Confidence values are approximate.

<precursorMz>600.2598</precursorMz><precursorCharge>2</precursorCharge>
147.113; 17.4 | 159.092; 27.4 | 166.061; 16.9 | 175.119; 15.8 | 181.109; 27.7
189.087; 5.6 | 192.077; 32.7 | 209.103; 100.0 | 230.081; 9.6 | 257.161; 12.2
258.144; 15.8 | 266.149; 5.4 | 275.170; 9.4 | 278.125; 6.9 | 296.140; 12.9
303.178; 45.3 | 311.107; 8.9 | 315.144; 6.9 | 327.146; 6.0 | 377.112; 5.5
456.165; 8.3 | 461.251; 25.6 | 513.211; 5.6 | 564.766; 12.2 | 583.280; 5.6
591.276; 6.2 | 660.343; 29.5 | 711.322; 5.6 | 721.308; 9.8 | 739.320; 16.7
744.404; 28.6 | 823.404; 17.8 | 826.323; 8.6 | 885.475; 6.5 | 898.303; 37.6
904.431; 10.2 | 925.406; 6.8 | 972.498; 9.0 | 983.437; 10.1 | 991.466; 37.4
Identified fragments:
- 175.119: y1+
- 660.343: y6+
- 823.404: y7+
- 983.437: y8+
- 377.112: b3+
- 189.087: a2+
Proposed sequence: TN(+0.98)C(+57.02)YGNSLNR, fair, 80% or something unlisted, speculative, 20%
Neutral mass: 1198.505 Da

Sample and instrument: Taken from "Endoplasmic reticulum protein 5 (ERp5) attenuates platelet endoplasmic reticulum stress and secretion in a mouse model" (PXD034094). This one is from Mus musculus. Sample details: genotype: wild type; material: platelet releasate; treatment: thrombin 0.5 U/ml; time: 5 min; sex: male. Enzyme: trypsin. Spectra were acquired by HCD fragmentation; the instrument was Q Exactive HF.